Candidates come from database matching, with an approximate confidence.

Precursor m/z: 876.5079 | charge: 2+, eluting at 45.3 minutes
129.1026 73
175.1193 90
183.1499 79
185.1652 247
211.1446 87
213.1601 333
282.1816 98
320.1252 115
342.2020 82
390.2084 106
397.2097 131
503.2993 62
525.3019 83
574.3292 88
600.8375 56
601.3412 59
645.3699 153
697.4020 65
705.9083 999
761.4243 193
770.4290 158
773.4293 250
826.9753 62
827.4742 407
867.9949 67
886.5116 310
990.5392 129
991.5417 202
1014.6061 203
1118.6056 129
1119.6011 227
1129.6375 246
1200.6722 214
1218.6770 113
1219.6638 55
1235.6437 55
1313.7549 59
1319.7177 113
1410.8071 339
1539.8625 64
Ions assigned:
175.12  y1
390.21  y4
503.30  y5
574.33  y6
645.37  y7
773.43  y8
886.51  y9
1014.61  y10
1129.64  y11
1200.67  y12
600.84  y12(2+)
1313.75  y13
1410.81  y14
705.91  y14(2+)
1539.86  y15
770.43  y15(2+)
826.98  y16(2+)
213.16  b2
342.20  b3
697.40  y14-17(2+)
761.42  y15-18(2+)
185.17  a2
867.99  p-17(2+)
183.15  int(PL-28)
211.14  int(PL)
282.18  int(PLA)
397.21  int(PLAD)
525.30  int(PLADK)
601.34  y12(2+) isotope
Best candidate: VLEPLADKLQAALGASR (almost certain, 99%)
Theoretical neutral mass: 1750.9941 Da
Precursor error: +4.1 ppm
Explained intensity: 75%
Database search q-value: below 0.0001
Observed mass: 1751.001 Da
Order not shown by the fragments: G14-S16

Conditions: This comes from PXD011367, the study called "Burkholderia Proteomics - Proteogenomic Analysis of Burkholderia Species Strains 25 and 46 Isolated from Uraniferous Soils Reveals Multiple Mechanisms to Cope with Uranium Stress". Sample: Burkholderia sp. H5.7(2011). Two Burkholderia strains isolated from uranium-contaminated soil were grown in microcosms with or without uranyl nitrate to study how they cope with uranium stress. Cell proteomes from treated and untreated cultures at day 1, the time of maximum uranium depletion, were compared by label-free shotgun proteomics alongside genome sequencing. Recorded for this sample: strain: SRS-46; genome: SAMN08567954; material: cells; treatment: untreated (no uranium); dose: 0 µM uranium; time: 1 day; medium: 4 M medium with 0.04% yeast extract. Digestion was done with trypsin. The peptides were measured on Q Exactive.